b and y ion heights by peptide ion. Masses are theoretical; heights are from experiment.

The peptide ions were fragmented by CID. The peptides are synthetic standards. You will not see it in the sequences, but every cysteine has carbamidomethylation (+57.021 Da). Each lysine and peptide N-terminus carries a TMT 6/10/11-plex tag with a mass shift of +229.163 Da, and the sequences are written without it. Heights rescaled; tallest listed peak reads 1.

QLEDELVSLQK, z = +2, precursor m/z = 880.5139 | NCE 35
- 358.229;0.280 b1
- 376.276;0.240 y1
- 471.313;0.160 b2
- 504.334;0.250 y2
- 600.355;0.290 b3
- 617.418;0.220 y3
- 704.450;0.810 y4
- 715.382;1.000 b4
- 803.519;0.410 y5
- 844.425;0.430 b5
- 916.603;0.270 y6
- 957.509;0.510 b6
- 1045.646;0.750 y7
- 1056.578;0.590 b7
- 1143.609;0.190 b8
- 1160.672;0.310 y8
- 1256.694;0.050 b9
- 1289.715;0.210 y9
- 1384.752;0.150 b10
- 1402.799;0.300 y10

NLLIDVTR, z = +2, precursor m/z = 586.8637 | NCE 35
- 175.119;0.060 y1
- 276.167;0.020 y2
- 344.213;0.100 b1
- 375.235;0.730 y3
- 457.297;0.140 b2
- 490.262;0.040 y4
- 570.381;0.190 b3
- 603.346;0.050 y5
- 683.465;0.120 b4
- 716.430;0.100 y6
- 798.492;1.000 b5
- 829.514;0.080 y7
- 897.561;0.110 b6
- 998.608;0.080 b7

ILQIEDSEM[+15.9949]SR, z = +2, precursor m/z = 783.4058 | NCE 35
- 262.151;0.010 y2
- 343.254;0.200 b1
- 409.186;0.050 y3
- 456.338;0.160 b2
- 584.397;0.220 b3
- 625.261;0.550 y5
- 697.481;0.150 b4
- 740.288;0.110 y6
- 826.524;0.190 b5
- 869.331;0.090 y7
- 941.551;1.000 b6
- 982.415;0.100 y8
- 1028.583;0.070 b7
- 1110.473;0.080 y9
- 1157.625;0.180 b8
- 1223.557;0.220 y10
- 1304.661;0.020 b9
- 1391.693;0.030 b10

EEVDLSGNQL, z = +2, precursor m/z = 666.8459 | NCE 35
- 260.160;0.083 y2
- 359.213;0.056 b1
- 374.203;0.028 y3
- 431.225;0.139 y4
- 488.255;0.111 b2
- 518.257;0.444 y5
- 587.324;0.639 b3
- 631.341;0.194 y6
- 702.351;0.167 b4
- 746.368;0.139 y7
- 815.435;1.000 b5
- 845.436;0.028 y8
- 902.467;0.611 b6
- 959.488;0.167 b7
- 974.479;0.028 y9
- 1073.531;0.278 b8

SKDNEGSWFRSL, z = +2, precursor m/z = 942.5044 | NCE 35
- 522.303;0.020 y4
- 588.817;0.030 b7^2
- 674.460;0.050 b2
- 681.856;0.070 b8^2
- 708.383;0.040 y5
- 755.391;0.070 b9^2
- 784.407;0.030 y11^2
- 789.487;1.000 b3
- 795.415;0.050 y6
- 833.441;0.210 b10^2
- 852.436;0.380 y7
- 876.957;0.220 b11^2
- 903.530;0.120 b4
- 981.479;0.040 y8
- 1032.573;0.270 b5
- 1089.594;0.040 b6
- 1095.522;0.890 y9
- 1176.626;0.040 b7
- 1210.549;0.050 y10
- 1362.705;0.030 b8
- 1509.774;0.030 b9
- 1567.807;0.010 y11